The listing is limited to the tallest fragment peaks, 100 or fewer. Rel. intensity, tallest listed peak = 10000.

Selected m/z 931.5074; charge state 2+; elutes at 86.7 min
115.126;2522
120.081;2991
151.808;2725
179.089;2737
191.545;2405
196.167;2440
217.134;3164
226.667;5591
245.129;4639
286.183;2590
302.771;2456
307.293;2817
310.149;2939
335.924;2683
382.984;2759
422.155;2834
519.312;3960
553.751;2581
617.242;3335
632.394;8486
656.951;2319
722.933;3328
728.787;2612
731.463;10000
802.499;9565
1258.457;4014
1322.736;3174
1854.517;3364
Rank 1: (tmtpro)-VDIVAINDPFIDLN
Probability correct: 60%
Assigned peaks: b2 (519.31); b3 (632.39); b4 (731.46); b5 (802.50); imm. F (120.08)

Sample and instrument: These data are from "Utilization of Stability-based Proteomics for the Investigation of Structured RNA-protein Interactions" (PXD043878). The biological material was derived from Homo sapiens. Conditions of this sample: strain: LNCaP; material: nuclear lysate. The digesting enzyme was trypsin. Spectra from Orbitrap Exploris 480, fragmentation method HCD.